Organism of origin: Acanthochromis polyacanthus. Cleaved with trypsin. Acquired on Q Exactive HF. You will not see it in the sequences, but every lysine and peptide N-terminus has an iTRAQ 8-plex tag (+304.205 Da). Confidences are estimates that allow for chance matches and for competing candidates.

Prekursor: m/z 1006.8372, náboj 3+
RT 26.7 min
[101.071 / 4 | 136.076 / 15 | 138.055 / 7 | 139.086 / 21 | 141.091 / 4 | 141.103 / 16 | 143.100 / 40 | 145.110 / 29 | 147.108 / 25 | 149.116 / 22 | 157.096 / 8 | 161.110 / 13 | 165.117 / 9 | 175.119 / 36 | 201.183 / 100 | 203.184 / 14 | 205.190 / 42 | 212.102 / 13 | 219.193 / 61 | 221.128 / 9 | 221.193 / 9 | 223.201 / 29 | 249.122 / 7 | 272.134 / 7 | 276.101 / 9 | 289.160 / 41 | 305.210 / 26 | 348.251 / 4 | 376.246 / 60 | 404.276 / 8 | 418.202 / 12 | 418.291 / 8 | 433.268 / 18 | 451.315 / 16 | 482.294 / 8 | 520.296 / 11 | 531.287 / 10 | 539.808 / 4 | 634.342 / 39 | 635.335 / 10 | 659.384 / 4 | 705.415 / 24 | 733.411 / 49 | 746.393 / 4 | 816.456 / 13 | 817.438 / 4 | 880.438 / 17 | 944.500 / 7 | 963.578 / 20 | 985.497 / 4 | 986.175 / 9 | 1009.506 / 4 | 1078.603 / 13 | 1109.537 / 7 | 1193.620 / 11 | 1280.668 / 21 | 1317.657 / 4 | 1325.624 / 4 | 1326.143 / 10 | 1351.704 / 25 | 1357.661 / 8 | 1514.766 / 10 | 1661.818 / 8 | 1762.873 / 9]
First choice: AGSNVM[Oxidation]QTFTFYASDDKLENR
Certainty: secure
Modifications: oxidation on M6
Molecular formula: C117[13C]14H204N34[15N]2O43S
Calculated monoisotopic mass: 3017.5014 Da
Precursor mass error: -3.9 ppm
Share of listed intensity explained: 50%
Bond coverage: 19 of 20
Precursor neutral mass: 3017.490 Da
Residues whose order the peaks leave open: Q7-T8
Fragment ions: 101.071 [Q immonium] | 136.076 [Y immonium] | 175.119 [y1] | 221.128 [int(TF-CO)] | 249.122 [int(TF)] | 272.134 [y2-NH3] | 276.101 [int(M[Oxidation]Q)] | 289.160 [y2] | 305.210 [tag ion] | 348.251 [a1] | 376.246 [b1] | 418.202 [y3] | 433.268 [b2] | 482.294 [y5++] | 520.296 [b3] | 531.287 [y4] | 539.808 [y6++] | 634.342 [b4] | 705.415 [a5] | 733.411 [b5] | 880.438 [b6] | 944.500 [b7-CH4SO] | 963.578 [y5] | 985.497 [p-CH4SO+++] | 1078.603 [y6] | 1109.537 [b8] | 1193.620 [y7] | 1280.668 [y8] | 1351.704 [y9] | 1357.661 [b10] | 1514.766 [y10] | 1661.818 [y11] | 1762.873 [y12]